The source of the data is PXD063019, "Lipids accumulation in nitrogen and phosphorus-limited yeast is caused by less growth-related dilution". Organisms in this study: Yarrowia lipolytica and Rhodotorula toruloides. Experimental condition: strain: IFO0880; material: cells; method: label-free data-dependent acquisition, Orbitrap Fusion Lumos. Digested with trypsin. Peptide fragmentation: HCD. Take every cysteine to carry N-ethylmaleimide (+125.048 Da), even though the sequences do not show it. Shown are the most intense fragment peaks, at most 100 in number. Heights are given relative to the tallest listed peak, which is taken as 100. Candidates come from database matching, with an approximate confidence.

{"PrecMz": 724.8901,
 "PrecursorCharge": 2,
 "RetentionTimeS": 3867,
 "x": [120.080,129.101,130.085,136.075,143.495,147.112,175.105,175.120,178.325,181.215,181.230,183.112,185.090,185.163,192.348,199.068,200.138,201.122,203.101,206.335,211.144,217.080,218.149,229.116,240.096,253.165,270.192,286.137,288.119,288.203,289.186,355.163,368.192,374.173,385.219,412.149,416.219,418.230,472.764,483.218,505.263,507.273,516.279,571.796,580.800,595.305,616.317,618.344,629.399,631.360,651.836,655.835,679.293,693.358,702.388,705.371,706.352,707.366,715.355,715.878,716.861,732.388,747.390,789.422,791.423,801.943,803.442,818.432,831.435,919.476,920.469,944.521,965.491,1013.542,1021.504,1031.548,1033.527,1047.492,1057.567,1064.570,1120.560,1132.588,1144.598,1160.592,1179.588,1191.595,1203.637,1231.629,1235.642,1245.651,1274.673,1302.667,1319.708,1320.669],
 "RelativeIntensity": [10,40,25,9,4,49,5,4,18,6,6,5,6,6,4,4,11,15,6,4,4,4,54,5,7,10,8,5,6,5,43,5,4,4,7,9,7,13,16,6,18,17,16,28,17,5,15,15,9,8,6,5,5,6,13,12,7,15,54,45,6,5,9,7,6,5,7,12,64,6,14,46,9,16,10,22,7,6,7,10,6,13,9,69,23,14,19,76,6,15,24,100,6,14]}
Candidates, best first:
- LRDVFAELSEAAK (prob. 0.99)
Elemental formula: C64H105N17O21
Mass error: -1.0 ppm
Precursor neutral mass: 1447.766 Da
Stretches of unproven order: L1-R2
Peak labels: 147.112 is y1, 218.149 is y2, 289.186 is y3, 418.230 is y4, 505.263 is y5, 618.344 is y6, 747.390 is y7, 818.432 is y8, 965.491 is y9, 1064.570 is y10, 1179.588 is y11, 270.192 is b2, 385.219 is b3, 631.360 is b5, 702.388 is b6, 831.435 is b7, 416.219 is b7++, 944.521 is b8, 472.764 is b8++, 1031.548 is b9, 516.279 is b9++, 1160.592 is b10, 580.800 is b10++, 1231.629 is b11, 616.317 is b11++, 1302.667 is b12, 651.836 is b12++, 129.101 is y1-H2O, 130.085 is y1-NH3, 200.138 is y2-H2O, 201.122 is y2-NH3, 253.165 is b2-NH3, 368.192 is b3-NH3, 1013.542 is b9-H2O, 507.273 is b9-H2O++, 571.796 is b10-H2O++, 803.442 is a7, 1203.637 is a11, 1274.673 is a12, 715.878 is p-H2O++, 217.080 is int. SE, 288.119 is int. SEA, 120.080 is Imm-F